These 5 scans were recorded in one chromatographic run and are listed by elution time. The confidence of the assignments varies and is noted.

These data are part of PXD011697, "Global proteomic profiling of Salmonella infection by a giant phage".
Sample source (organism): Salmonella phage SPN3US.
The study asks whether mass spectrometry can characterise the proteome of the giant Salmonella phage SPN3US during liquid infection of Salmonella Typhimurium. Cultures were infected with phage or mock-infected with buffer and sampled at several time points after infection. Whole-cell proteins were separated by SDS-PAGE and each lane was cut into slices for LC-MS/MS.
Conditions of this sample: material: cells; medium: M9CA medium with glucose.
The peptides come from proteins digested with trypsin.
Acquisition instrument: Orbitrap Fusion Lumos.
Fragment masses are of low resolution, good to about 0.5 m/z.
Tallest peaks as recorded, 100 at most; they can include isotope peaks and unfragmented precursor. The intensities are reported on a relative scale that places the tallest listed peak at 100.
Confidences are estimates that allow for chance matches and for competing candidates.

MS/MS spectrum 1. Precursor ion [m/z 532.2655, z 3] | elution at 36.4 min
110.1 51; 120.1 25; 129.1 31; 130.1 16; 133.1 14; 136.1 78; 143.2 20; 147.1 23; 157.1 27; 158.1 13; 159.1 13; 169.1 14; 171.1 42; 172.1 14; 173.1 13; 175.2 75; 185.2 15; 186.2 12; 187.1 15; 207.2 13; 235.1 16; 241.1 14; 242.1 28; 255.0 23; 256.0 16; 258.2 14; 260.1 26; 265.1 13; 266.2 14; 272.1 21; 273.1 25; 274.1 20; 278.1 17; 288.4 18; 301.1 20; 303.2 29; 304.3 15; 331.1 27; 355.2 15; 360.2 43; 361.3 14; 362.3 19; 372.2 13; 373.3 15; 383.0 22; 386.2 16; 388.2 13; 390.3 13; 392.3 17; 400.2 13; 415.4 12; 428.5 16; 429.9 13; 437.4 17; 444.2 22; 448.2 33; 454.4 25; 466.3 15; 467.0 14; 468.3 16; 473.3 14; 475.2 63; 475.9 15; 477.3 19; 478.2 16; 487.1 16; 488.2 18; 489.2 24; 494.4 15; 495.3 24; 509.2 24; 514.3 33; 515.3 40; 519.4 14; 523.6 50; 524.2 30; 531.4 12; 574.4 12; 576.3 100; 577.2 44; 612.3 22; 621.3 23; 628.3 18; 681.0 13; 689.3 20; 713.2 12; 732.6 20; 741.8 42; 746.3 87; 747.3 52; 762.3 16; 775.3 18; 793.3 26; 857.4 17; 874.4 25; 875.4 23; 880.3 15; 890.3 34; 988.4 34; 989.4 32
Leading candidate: IGSDAYNQGLSEK[Carbamidomethyl]R
Assignment confidence: 0.70
Fragment ions: y4+ (576.3), y6+ (746.3), Y immonium (136.1), y1+ (175.2), y6+ M+1 (747.3), y4+ M+1 (577.2), y2+ (360.2), y13++ (741.8), b2+ (171.1), y8+ (988.4), y3+ (489.2), b5+ (444.2), y5+ (689.3), b4-H2O+ (355.2), b3+ (258.2)

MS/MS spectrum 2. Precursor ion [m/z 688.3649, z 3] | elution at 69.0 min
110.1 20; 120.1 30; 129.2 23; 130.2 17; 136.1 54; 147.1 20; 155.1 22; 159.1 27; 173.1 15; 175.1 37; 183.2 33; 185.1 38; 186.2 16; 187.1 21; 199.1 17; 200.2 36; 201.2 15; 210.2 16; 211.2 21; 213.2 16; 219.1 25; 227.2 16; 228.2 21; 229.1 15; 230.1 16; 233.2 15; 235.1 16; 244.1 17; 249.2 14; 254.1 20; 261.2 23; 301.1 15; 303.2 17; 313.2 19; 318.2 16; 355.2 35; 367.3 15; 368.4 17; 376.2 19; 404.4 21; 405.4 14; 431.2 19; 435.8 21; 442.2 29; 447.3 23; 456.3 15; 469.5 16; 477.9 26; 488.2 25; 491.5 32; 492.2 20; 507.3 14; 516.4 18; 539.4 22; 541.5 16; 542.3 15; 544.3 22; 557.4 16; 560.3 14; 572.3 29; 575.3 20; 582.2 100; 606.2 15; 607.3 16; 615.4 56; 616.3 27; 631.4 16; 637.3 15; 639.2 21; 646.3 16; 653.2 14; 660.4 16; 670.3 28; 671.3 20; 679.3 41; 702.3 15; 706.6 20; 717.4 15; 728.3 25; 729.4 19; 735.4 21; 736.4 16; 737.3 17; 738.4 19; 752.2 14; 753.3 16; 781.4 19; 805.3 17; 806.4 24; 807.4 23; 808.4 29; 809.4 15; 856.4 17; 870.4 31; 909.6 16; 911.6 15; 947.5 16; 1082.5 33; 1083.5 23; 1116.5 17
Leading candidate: FAYVTGAAAQPEQIALQGAR as its M+1 isotope
Assignment confidence: 0.98
Backbone bonds with an ion: 13 of 19; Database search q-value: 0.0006; Source protein: Virion structural protein (SPN3US_0139, G5DEN2); Residues the ladder does not order: F1-A2, Y3-T5, A9-Q10, G18-A19
Fragment ions: b5+ (582.2), y6+ (615.4), Y immonium (136.1), y1+ (175.1), y10+ (1082.5), F immonium (120.1), y6+ M+1 (616.3), b2+ (219.1), y7+ (728.3), y10+ M+1 (1083.5), y5+ (544.3), b11++ (539.4), b6+ (639.2), b8+ (781.4), y4+ (431.2), y8+ (856.4), y3+ (303.2)

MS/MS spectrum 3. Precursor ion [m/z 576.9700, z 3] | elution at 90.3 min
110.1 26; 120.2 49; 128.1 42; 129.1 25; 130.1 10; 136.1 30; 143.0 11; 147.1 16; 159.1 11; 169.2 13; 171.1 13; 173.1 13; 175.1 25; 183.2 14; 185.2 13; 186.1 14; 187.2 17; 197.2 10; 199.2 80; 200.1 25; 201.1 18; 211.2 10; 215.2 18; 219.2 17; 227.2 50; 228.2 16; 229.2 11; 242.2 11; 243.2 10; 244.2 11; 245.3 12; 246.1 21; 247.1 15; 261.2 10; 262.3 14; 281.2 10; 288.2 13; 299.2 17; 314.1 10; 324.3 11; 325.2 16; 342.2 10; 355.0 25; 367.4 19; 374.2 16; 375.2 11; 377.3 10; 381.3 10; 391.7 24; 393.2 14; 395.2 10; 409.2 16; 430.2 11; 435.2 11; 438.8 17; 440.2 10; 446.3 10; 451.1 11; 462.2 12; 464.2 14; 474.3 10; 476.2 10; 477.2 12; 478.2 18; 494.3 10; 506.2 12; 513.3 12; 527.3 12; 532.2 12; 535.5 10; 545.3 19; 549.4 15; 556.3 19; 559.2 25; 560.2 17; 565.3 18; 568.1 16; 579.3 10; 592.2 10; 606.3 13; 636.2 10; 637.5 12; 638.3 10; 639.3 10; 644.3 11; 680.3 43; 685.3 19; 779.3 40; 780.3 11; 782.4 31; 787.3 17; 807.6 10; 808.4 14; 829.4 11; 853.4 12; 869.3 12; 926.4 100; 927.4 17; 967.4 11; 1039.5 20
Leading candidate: [Acetyl]-LSVLHGINAPEFFDK
Assignment confidence: 0.65
Fragment ions: F immonium (120.2), a1+ (128.1), y6+ (782.4), H immonium (110.1), y5+ (685.3), y4+ (556.3), a2+ (215.2), b8++ (438.8), y1+ (147.1), y3+ (409.2), y2+ (262.3), y7+ (853.4), y8+ (967.4), b3+ (342.2), b9++ (474.3), b5+ (592.2)

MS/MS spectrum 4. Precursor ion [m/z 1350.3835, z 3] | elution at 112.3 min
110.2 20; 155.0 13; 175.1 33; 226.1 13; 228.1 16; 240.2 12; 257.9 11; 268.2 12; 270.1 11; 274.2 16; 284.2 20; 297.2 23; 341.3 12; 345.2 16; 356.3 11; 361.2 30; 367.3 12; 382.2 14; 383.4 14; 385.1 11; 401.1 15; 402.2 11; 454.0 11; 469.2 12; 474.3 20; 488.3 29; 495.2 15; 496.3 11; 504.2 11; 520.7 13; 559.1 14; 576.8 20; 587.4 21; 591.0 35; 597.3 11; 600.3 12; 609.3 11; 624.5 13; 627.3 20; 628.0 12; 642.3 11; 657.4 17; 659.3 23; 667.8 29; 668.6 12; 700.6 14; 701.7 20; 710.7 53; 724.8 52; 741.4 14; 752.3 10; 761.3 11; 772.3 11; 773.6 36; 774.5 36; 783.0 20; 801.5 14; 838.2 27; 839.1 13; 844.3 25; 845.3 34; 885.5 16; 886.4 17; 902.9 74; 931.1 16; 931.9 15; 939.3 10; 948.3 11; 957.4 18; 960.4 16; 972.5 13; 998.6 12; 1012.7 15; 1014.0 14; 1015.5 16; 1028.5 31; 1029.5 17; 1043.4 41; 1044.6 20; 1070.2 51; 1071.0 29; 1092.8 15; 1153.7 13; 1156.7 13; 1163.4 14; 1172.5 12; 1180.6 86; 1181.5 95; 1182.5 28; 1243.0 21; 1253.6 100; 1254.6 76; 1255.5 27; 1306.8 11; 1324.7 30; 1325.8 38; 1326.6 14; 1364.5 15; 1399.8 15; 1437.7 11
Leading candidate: VVALAARELWAGM[Dioxidation]TPPLLSSFEIEALEAAQAAVPELPR
Assignment confidence: 0.30
Fragment ions: b11+ (1180.6), y6+ (710.7), b11++ (591.0), y1+ (175.1), y15++ (783.0), b26++ (1399.8), b4+ (383.4), y3-H2O+ (367.3), b7++ (341.3), y3+ (385.1), b3+ (270.1)

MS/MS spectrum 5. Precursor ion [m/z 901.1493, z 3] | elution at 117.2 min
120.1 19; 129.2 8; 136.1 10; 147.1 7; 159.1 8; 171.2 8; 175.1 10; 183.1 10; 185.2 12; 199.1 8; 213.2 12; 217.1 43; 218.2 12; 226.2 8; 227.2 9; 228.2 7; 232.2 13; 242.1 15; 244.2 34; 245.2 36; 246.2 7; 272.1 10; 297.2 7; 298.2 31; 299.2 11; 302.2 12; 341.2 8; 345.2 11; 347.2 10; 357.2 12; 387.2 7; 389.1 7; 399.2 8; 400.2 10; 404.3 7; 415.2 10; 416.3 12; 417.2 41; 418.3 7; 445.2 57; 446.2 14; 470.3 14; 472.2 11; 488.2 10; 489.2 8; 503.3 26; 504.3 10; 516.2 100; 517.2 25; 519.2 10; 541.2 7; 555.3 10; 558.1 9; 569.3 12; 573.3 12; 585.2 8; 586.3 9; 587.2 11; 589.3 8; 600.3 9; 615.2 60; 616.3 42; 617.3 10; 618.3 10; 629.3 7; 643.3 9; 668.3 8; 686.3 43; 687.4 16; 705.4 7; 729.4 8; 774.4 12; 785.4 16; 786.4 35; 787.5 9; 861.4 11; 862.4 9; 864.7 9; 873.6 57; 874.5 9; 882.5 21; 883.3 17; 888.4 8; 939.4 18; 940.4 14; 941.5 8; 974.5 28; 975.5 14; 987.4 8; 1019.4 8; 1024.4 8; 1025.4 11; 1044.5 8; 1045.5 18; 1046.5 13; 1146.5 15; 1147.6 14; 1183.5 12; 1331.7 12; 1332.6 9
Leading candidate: [Delta:H(2)C(2)]-VGDFAVAVGNPFGLGQTATSGIISALGR
Assignment confidence: 0.90
Error: +0.9 ppm; Backbone bonds with an ion: 18 of 27; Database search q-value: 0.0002; Residues the ladder does not order: V1-G2, G9-L14, G15-Q16, T19-S20
Fragment ions: b5+ (516.2), b6+ (615.2), b4+ (445.2), y9+ or y18++ (873.6), b7+ (686.3), a4+ (417.2), y8+ (786.4), b3+ (298.2), y10+ (974.5), y5+ (503.3), b5+ M+1 (517.2), F immonium (120.1), b10-NH3+ (939.4), y11+ (1045.5), b7+ M+1 (687.4), b8+ (785.4), y12+ (1146.5), b4+ M+1 (446.2), y10+ M+1 (975.5), y11+ M+1 (1046.5), y2+ (232.2), y4+ (416.3), y14+ (1331.7), a6+ (587.2), y3+ (345.2), b2+ (183.1), y5+ M+1 (504.3), y1+ (175.1), b18++ or y18-H2O++ (864.7), y8+ M+1 (787.5), y14+ M+1 (1332.6), y7+ (729.4), y22++ (1044.5), b7-H2O+ (668.3), y4-NH3+ (399.2), b15-H2O++ (705.4)